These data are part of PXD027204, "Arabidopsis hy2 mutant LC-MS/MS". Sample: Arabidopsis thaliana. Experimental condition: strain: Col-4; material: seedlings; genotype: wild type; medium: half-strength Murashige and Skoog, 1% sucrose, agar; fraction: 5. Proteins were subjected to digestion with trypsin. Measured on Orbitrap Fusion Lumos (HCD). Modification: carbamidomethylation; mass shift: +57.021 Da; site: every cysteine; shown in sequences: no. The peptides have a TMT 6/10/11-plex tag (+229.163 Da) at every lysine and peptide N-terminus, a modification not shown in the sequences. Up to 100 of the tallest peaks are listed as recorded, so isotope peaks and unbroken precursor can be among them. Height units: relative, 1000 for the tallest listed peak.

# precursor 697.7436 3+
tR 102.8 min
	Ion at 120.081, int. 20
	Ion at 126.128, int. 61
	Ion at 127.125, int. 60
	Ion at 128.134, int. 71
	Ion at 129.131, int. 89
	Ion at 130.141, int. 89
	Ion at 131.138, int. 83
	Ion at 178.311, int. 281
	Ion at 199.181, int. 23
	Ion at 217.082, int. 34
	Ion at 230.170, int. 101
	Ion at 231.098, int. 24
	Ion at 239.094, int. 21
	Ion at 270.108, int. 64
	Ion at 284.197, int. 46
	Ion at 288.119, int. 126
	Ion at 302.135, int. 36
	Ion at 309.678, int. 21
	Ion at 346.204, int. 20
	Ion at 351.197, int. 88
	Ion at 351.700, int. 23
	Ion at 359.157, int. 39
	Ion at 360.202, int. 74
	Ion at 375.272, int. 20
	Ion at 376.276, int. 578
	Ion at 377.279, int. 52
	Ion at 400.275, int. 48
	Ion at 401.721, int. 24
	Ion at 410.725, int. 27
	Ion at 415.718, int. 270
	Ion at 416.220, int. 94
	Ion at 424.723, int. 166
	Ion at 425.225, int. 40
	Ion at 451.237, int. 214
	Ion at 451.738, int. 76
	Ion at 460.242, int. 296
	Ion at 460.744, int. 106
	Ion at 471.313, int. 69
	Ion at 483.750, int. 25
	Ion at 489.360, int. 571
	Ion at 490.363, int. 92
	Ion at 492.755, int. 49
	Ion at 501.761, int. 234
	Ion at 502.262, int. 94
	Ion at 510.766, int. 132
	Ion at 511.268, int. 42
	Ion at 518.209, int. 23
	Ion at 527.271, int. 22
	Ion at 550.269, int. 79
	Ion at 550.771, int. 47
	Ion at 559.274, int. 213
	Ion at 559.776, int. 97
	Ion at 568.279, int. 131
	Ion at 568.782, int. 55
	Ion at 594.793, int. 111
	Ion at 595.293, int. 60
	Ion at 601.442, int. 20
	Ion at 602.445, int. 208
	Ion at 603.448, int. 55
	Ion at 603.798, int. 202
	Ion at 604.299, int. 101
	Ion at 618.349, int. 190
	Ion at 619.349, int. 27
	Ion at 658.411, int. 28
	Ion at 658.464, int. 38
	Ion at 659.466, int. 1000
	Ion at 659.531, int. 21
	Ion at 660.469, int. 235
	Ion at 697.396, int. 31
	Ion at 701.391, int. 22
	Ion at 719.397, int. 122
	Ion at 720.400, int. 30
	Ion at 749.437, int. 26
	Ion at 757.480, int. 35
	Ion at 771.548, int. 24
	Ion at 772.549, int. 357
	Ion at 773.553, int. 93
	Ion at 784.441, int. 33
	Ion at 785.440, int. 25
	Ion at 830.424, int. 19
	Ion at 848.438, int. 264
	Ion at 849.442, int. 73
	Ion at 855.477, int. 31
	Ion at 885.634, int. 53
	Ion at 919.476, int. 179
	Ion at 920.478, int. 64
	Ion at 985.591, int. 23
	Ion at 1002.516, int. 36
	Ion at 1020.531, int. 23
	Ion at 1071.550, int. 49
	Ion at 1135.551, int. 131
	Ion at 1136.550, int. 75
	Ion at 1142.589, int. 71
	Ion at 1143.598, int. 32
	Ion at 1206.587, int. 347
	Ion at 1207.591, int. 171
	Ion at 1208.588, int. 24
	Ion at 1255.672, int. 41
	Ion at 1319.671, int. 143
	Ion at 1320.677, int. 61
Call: GIAM(ox)TEATDALIGLIK (confidence 0.99)
Molecular formula: C87[13C]8H165N19[15N]2O28S; Calculated mass: 2090.2063 Da; Explained intensity: 63%; Cleavages seen: 14 of 15; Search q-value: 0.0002; Source protein: 4-hydroxy-3-methylbut-2-en-1-yl diphosphate synthase (ferredoxin), chloroplastic (ISPG, F4K0E8); Taxon: Arabidopsis thaliana; Residues whose order the peaks leave open: G1-I2
Ion assignments: 376.28 [y1]; 489.36 [y2]; 602.45 [y3]; 659.47 [y4]; 772.55 [y5]; 885.63 [y6]; 400.28 [b2]; 471.31 [b3]; 618.35 [b4]; 719.40 [b5]; 848.44 [b6]; 919.48 [b7]; 1020.53 [b8]; 1135.55 [b9]; 1206.59 [b10]; 1319.67 [b11]; 701.39 [b5-H2O]; 784.44 [b6-CH4SO]; 830.42 [b6-H2O]; 855.48 [b7-CH4SO]; 1002.52 [b8-H2O]; 1071.55 [b9-CH4SO]; 1142.59 [b10-CH4SO]; 1255.67 [b11-CH4SO]; 217.08 [internal TD]; 231.10 [internal TE]; 270.11 [internal ATD-H2O]; 284.20 [internal LIG]; 288.12 [internal ATD]; 302.14 [internal TEA]; 359.16 [internal ATDA]; 230.17 [intact tag]; 126.13 [reporter]; 127.13 [reporter]; 128.13 [reporter]; 129.13 [reporter]; 130.14 [reporter]; 131.14 [reporter]; 377.28 [y1+i]; 490.36 [y2+i]; 603.45 [y3+i]; 619.35 [b4+i]; 660.47 [y4+i]; 720.40 [b5+i]; 773.55 [y5+i]; 785.44 [b6-CH4SO+i]; 849.44 [b6+i]; 920.48 [b7+i]; 1136.55 [b9+i]; 1143.60 [b10-CH4SO+i]; 1207.59 [b10+i]; 1208.59 [b10+2i]; 1320.68 [b11+i]